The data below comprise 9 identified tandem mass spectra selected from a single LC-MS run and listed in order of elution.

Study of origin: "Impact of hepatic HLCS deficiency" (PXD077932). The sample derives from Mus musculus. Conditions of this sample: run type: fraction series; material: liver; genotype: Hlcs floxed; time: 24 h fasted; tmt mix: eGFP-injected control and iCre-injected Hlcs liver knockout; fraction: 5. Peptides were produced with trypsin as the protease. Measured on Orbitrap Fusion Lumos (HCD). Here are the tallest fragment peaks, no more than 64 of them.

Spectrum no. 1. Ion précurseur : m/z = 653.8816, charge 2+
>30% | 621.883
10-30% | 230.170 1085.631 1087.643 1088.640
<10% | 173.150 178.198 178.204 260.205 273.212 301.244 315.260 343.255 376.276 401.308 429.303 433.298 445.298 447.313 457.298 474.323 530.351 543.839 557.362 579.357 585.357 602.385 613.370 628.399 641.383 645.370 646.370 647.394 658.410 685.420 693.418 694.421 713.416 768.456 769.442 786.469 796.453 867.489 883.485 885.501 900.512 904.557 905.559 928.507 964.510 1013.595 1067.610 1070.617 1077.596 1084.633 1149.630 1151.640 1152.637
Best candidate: (tmt)-LNQQM(ox)AK(tmt)
Assignment confidence: 90%
Peaks accounted for:
whole tag	230.170
a1	315.260
b1	343.255
y1	376.276
a2	429.303
y2	447.313
b2	457.298
y3-CH4SO	530.351
a3	557.362
b3	585.357
prec-CH4SO^2+	621.883
prec-NH3^2+	645.370
y4-CH4SO	658.410
a4	685.420
b4	713.416
y5-CH4SO	786.469
b5-CH4SO	796.453
b6-CH4SO	867.489
y6-CH4SO	900.512
y6	964.510

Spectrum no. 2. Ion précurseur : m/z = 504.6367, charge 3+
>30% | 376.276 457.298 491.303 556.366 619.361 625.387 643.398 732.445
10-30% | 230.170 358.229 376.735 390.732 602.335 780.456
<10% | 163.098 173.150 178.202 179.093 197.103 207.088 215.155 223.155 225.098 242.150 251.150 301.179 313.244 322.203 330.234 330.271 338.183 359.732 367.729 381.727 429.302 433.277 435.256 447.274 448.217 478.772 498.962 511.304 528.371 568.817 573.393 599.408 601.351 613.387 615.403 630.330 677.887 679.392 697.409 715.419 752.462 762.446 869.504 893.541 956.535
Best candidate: (tmt)-QVVSHLQDK(tmt)
Assignment confidence: 99%
Peaks accounted for:
int. SH-CO	197.103
int. SH-H2O	207.088
int. HL-CO	223.155
int. SH	225.098
whole tag	230.170
int. LQ	242.150
int. HL	251.150
y3-H2O^2+	301.179
a1	330.234
int. SHL	338.183
b1	358.229
y1	376.276
b5-H2O^2+	381.727
b5^2+	390.732
a2	429.302
y5^2+	435.256
b6^2+	447.274
b2	457.298
y6^2+	478.772
y2	491.303
prec-NH3^3+	498.962
b7^2+	511.304
a3	528.371
b3	556.366
b8^2+	568.817
y3-H2O	601.351
y3-NH3	602.335
a4	615.403
y3	619.361
b4-H2O	625.387
b4	643.398
y4-NH3	715.419
y4	732.445
a5	752.462
b5-H2O	762.446
b5	780.456
y5	869.504
b6	893.541
y6	956.535

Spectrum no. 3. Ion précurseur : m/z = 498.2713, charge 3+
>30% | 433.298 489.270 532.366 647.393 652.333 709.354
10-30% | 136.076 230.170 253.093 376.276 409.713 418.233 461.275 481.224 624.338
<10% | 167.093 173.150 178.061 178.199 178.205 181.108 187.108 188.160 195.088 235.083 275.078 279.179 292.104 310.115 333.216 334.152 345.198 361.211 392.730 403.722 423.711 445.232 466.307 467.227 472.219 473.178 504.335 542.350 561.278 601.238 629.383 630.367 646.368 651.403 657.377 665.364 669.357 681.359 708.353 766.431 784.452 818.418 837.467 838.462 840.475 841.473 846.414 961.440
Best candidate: (tmt)-MGAYGHDVGK(tmt)
Assignment confidence: 99%
Peaks accounted for:
imm Y	136.076
int. GH-CO	167.093
int. GH	195.088
whole tag	230.170
int. HD	253.093
int. GHD	310.115
a1	333.216
b1	361.211
y1	376.276
y5^2+	392.730
b2	418.233
b6^2+	423.711
y2	433.298
a3	461.275
b7-H2O^2+	472.219
int. YGHD	473.178
b7^2+	481.224
b3	489.270
y3	532.366
a4	624.338
y4-H2O	629.383
y4-NH3	630.367
y4	647.393
b4	652.333
a5	681.359
b5	709.354
y5	784.452
a6	818.418
y6	841.473
b6	846.414
b7	961.440

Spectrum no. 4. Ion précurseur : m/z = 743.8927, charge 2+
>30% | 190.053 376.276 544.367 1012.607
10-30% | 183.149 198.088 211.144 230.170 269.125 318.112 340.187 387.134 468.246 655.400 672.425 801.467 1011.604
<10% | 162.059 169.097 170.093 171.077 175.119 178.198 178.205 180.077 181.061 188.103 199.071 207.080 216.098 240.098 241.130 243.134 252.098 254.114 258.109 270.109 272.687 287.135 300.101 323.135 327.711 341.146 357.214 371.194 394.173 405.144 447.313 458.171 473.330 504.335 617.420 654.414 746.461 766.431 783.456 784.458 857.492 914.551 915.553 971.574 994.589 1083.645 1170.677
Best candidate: (ac)-M(ox)QSAPLEQPAK(tmt)
Assignment confidence: 99%
Peaks accounted for:
a1	162.059
int. AP	169.097
int. PL-CO	183.149
int. QS-CO	188.103
b1	190.053
int. QS-H2O	198.088
int. PL	211.144
int. QS	216.098
whole tag	230.170
int. EQ-H2O	240.098
int. LE	243.134
b2-CH4SO	254.114
int. EQ	258.109
int. QSA-H2O	269.125
int. QSA	287.135
b2-H2O	300.101
b2	318.112
int. PLE	340.187
b3-CH4SO	341.146
int. LEQ	371.194
y1	376.276
b3-H2O	387.134
b3	405.144
y2	447.313
b4-H2O	458.171
int. PLEQ	468.246
y3	544.367
y4-H2O	654.414
y4-NH3	655.400
y4	672.425
y5-H2O	783.456
y5	801.467
y6	914.551
y7	1011.604

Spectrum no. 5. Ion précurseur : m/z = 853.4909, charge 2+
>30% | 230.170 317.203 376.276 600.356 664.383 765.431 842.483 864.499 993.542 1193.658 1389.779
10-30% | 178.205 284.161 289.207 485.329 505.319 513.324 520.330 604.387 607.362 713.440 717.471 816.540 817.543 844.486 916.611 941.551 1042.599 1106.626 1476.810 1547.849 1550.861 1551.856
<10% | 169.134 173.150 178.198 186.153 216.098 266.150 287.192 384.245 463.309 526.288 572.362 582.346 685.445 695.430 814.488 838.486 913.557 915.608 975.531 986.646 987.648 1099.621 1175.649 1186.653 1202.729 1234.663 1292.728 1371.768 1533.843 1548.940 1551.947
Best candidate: (tmt)-SPVSIEVTGSGSK(tmt)
Assignment confidence: 99%
Peaks accounted for:
whole tag	230.170
int. PVS-H2O	266.150
int. PVS	284.161
a1	289.207
b1	317.203
y1	376.276
y2	463.309
a3	485.329
b3	513.324
y3	520.330
int. PVSIE	526.288
a4	572.362
b4-H2O	582.346
b4	600.356
y4	607.362
y5	664.383
a5	685.445
b5-H2O	695.430
b5	713.440
y6	765.431
a6	814.488
b6	842.483
prec-H2O^2+	844.486
y7	864.499
a7	913.557
b7	941.551
y8-H2O	975.531
y8	993.542
b8	1042.599
b9	1099.621
y9	1106.626
y10-H2O	1175.649
b10	1186.653
y10	1193.658
y11	1292.728
y12-H2O	1371.768
y12	1389.779

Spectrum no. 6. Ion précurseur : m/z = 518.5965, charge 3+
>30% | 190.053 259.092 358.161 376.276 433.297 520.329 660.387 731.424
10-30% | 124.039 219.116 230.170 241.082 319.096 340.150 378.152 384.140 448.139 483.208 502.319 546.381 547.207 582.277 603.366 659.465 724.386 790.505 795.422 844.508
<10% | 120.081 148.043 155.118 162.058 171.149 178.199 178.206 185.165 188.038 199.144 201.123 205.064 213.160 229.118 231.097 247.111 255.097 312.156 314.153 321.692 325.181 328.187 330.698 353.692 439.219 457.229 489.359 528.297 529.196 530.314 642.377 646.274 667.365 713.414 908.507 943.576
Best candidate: (ac)-M(ox)EEVVIAGM(ox)SGK(tmt)
Assignment confidence: 99%
Peaks accounted for:
a1	162.058
int. VV-CO	171.149
int. VI-CO	185.165
b1	190.053
int. VV	199.144
int. EV-CO	201.123
int. GM(ox)	205.064
int. VI	213.160
int. EV	229.118
whole tag	230.170
int. EE-CO	231.097
int. EE-H2O	241.082
b2-CH4SO	255.097
int. EE	259.092
b2	319.096
y4-H2O^2+	325.181
int. EVV	328.187
int. EEV-H2O	340.150
y5-H2O^2+	353.692
int. EEV	358.161
y1	376.276
b3-CH4SO	384.140
y2	433.297
b3	448.139
int. EEVV	457.229
b4-CH4SO	483.208
y3-H2O	502.319
y3	520.329
b4-H2O	529.196
b4	547.207
b5-CH4SO	582.277
y4-CH4SO	603.366
b5	646.274
y5-CH4SO	660.387
y4	667.365
y5	724.386
y6-CH4SO	731.424
y6	795.422
y7-CH4SO	844.508
y7	908.507
y8-CH4SO	943.576

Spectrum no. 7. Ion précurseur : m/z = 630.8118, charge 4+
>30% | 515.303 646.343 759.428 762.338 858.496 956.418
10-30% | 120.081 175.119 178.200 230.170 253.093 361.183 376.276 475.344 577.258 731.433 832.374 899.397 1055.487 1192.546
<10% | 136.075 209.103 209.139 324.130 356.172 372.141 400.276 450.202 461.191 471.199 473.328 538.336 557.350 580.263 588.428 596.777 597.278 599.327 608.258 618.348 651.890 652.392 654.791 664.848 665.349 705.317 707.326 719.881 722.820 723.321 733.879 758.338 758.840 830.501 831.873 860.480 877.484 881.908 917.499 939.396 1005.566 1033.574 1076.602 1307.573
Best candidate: (tmt)-GLDMLVFAHDHVGHGQSEGER
Assignment confidence: 99%
Peaks accounted for:
imm F	120.081
y1	175.119
int. AH	209.103
whole tag	230.170
int. HD	253.093
int. AHD	324.130
int. FAH	356.172
y3	361.183
b2	400.276
y8^2+	450.202
int. AHDH	461.191
int. FAHD	471.199
b3	515.303
y5	577.258
y11^2+	596.777
y11^2+ isotope	597.278
a4	618.348
b4	646.343
b10^2+	664.848
b10^2+ isotope	665.349
y6	705.317
y13^2+	722.820
y13^2+ isotope	723.321
a5	731.433
y14^2+	758.338
y14^2+ isotope	758.840
b5	759.428
y7	762.338
a6	830.501
y15^2+	831.873
y15^2+ isotope	832.374
b6	858.496
y8	899.397
y9-NH3	939.396
y9	956.418
b7	1005.566
y10	1055.487
b8	1076.602
y11	1192.546
y12	1307.573

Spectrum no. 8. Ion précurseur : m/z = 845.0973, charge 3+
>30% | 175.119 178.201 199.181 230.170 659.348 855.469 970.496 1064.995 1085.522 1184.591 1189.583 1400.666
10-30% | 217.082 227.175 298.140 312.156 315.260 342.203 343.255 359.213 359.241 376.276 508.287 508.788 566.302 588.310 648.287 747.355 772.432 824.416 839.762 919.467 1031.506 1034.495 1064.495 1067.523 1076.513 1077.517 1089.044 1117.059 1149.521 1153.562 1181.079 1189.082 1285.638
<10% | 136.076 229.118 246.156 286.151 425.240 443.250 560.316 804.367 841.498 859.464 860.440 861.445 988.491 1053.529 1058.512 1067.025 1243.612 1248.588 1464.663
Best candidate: (tmt)-EC(cam)EVLSEVVEDREAVSAVQR
Assignment confidence: 90%
Peaks accounted for:
y1	175.119
whole tag	230.170
y2-NH3	286.151
b1	359.213
y9^2+	508.287
y9^2+ isotope	508.788
y5	560.316
b3	648.287
b4	747.355
y8	859.464
b5	860.440
b5 isotope	861.445
b7-H2O	1058.512
b7	1076.513
b7 isotope	1077.517

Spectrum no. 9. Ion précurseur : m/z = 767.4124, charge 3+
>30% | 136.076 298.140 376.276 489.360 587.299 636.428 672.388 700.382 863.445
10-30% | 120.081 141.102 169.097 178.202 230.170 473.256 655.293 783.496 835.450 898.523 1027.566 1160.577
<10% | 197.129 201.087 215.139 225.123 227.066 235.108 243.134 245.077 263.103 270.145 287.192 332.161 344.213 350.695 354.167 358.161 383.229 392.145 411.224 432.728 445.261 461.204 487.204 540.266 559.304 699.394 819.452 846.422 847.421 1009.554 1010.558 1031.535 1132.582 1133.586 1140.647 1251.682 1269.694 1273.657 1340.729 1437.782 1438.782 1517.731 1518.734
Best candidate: (tmt)-GGENIYPAELEDFFLK(tmt)
Assignment confidence: 99%
Peaks accounted for:
imm F	120.081
imm Y	136.076
int. PA-CO	141.102
int. PA	169.097
int. AE	201.087
int. EL-CO	215.139
int. EL-H2O	225.123
int. ED-H2O	227.066
whole tag	230.170
int. DF-CO	235.108
int. EL	243.134
int. ED	245.077
int. DF	263.103
b1	287.192
int. PAE	298.140
int. YPA	332.161
b2	344.213
int. LED	358.161
y1	376.276
int. EDF	392.145
int. PAEL	411.224
a3	445.261
int. YPAE	461.204
b3	473.256
int. ELED	487.204
y2	489.360
int. PAELE	540.266
a4	559.304
b4	587.299
y3	636.428
int. PAELED	655.293
a5	672.388
b5	700.382
y4	783.496
a6	835.450
b6-NH3	846.422
b6-NH3 isotope	847.421
b6	863.445
y5	898.523
y6-H2O	1009.554
y6-H2O isotope	1010.558
y6	1027.566
b8	1031.535
a9	1132.582
a9 isotope	1133.586
y7	1140.647
b9	1160.577
y8-H2O	1251.682
y8	1269.694
b10	1273.657
y9	1340.729
y10	1437.782
b12	1517.731